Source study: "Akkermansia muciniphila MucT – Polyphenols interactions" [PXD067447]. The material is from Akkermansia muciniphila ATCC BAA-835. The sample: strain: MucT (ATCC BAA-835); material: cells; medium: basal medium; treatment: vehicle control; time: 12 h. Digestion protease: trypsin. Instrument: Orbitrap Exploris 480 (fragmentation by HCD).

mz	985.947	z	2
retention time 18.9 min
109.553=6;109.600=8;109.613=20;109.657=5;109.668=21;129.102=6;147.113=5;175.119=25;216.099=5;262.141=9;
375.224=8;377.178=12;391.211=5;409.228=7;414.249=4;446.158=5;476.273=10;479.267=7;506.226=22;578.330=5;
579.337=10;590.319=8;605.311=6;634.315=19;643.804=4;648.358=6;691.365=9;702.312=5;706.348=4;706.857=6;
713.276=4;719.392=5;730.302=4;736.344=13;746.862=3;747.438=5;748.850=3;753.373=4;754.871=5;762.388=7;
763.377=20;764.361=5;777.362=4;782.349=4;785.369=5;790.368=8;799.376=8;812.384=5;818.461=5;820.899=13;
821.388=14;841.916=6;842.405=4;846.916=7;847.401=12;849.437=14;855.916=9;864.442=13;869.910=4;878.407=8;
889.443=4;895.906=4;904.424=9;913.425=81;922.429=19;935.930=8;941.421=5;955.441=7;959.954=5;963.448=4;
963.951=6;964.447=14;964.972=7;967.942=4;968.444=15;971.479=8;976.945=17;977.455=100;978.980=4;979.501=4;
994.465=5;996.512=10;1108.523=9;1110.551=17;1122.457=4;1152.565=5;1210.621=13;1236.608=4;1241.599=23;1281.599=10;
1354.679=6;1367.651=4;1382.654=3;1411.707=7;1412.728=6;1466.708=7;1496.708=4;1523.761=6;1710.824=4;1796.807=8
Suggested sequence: TNDDNGLMNFSKKESDR
How sure: very high, 99%
Modifications: none | Elemental formula: C79H127N25O32S | Theoretical neutral mass: 1969.8800 Da | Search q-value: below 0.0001 | Source protein: Cytochrome-c peroxidase (Amuc_1091, B2UR32) | Protein's organism: Akkermansia muciniphila | Order taken from the database: T1-N2, S11-K12, S15-D16
What each peak is: 175.12 y1, 216.10 b2, 377.18 y3, 446.16 b4, 506.23 y4, 634.32 y5, 702.31 a7, 706.35 y12 2+, 713.28 b7-NH3, 730.30 b7, 754.87 y13-NH3 2+, 763.38 y13 2+, 812.38 y14-NH3 2+, 820.90 y14 2+, 849.44 y7, 878.41 y15 2+, 976.95 p-H2O 2+, 979.50 y8-NH3, 996.51 y8, 1110.55 y9, 1122.46 b10, 1241.60 y10, 1354.68 y11, 1411.71 y12, 1796.81 b16